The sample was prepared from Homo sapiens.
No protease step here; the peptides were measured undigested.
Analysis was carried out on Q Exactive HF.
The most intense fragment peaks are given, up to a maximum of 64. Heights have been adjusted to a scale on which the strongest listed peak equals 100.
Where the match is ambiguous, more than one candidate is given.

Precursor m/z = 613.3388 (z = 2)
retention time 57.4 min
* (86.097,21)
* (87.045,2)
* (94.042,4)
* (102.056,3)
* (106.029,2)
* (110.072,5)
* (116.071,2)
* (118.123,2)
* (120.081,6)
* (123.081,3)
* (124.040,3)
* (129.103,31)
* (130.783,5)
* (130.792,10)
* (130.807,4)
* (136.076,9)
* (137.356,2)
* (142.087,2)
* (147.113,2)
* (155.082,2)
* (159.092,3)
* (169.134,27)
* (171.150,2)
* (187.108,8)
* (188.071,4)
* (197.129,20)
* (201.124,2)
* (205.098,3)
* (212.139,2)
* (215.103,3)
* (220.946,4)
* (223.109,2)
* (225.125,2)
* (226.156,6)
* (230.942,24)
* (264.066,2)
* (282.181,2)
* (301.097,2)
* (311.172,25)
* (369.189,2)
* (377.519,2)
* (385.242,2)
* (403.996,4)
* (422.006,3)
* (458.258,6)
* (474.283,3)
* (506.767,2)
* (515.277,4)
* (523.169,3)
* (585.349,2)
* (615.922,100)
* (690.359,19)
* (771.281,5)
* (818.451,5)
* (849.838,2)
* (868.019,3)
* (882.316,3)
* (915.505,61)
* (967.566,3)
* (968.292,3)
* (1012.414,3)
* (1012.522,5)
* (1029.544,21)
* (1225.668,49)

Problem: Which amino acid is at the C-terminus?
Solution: W, that is, tryptophan.

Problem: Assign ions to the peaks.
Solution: immonium L/I (86.097), immonium W (159.092), a2 (169.134), b2 (197.129), y1 (205.098), b3 (311.172), y7(2+) (458.258), y3 (474.283), y8-NH3(2+) (506.767), y8(2+) (515.277), y5 (690.359), y6 (818.451), y7 (915.505), y8-NH3 (1012.522), y8 (1029.544), precursor (1225.668)

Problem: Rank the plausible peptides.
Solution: PVNPKTDRLW
Confidence: 0.99

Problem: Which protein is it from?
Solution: ATP-dependent RNA helicase DDX1 (DDX1, Q92499), residues 447 to 456.

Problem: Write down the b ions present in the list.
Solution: b2 and b3.

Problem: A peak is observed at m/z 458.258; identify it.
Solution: The m/z 458.258 peak is y7(2+), meaning the last 7 residues (PKTDRLW), charge 2+.